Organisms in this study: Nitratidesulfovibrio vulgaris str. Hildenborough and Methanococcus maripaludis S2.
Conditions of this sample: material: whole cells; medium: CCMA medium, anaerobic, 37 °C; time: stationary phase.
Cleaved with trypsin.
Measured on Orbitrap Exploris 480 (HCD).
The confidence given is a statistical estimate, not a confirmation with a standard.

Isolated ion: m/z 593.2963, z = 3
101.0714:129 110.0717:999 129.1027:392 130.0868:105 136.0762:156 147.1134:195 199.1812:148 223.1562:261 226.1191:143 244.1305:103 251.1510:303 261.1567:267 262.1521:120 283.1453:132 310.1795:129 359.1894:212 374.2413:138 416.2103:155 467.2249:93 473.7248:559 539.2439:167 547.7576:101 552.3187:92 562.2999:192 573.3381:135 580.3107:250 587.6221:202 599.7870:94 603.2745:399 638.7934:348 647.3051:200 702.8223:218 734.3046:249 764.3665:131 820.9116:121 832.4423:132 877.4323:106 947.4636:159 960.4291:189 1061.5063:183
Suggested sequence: HLESLHNDMQAQLNK
ID confidence: high, 99%
Error: +5.3 ppm | Backbone bonds with an ion: 13 of 14 | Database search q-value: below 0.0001 | From protein: Lipoprotein, putative (DVU_1537, Q72BU7) | Observed mass: 1776.867 Da
Identified fragments:
y1: 147.1134
y2: 261.1567
y3: 374.2413
y5: 573.3381
y7: 832.4423
y8: 947.4636
y9: 1061.5063
y10(2+): 599.7870
y13(2+): 764.3665
y14(2+): 820.9116
b2: 251.1510
b4: 467.2249
b5: 580.3107
b6(2+): 359.1894
b7(2+): 416.2103
b8(2+): 473.7248
b9(2+): 539.2439
b10(2+): 603.2745
b11(2+): 638.7934
b12(2+): 702.8223
y1-18: 129.1027
y1-17: 130.0868
y2-17: 244.1305
b5-18: 562.2999
a2: 223.1562
a5: 552.3187
parent-17(3+): 587.6221
imm. Q: 101.0714
imm. H: 110.0717